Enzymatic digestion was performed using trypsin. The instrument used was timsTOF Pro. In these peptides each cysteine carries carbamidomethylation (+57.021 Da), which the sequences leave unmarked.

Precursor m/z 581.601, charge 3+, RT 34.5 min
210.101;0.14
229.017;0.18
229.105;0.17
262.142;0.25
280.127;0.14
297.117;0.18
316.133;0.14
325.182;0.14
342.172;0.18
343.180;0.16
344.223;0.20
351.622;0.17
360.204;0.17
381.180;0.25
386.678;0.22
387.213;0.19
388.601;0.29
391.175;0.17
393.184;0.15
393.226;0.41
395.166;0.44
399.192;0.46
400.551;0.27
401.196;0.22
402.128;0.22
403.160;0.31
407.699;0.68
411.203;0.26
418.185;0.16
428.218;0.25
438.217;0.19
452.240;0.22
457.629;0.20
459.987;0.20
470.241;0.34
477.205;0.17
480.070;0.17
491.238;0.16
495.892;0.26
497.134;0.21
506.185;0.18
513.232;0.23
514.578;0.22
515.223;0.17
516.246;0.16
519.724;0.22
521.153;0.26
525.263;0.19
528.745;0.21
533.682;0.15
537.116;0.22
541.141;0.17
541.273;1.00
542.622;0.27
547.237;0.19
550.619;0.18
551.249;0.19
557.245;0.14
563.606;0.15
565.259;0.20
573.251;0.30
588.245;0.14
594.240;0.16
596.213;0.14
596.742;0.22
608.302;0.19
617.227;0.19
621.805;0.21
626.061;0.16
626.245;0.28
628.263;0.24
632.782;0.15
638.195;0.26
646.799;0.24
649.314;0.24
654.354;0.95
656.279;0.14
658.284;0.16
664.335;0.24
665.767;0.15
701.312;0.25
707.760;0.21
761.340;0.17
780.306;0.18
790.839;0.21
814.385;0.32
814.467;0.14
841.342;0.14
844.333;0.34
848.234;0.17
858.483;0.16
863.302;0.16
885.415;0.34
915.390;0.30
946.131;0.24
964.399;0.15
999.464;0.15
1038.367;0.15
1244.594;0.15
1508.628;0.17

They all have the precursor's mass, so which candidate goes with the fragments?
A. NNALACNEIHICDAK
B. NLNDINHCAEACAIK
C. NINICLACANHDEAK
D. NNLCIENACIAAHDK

Best fit: D
Count of matched b and y ions: 0 for A, 3 for B, 2 for C and 11 for D.

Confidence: very high
Ions assigned:
262.142,y2 +DK
399.192,y3 +H
470.241,y4 +A
541.273,y5 +A
654.354,y6 +I
814.385,y7 +C
407.699,y7^2
885.415,y8 +A
999.464,y9 +N
701.312,y12^2 +CIE
342.172,b3 +NNL
491.238,y9-H2O^2
841.342,b7-NH3
393.226,internal IAAH
395.166,internal AAHD
403.160,internal CIE
516.246,internal LCIE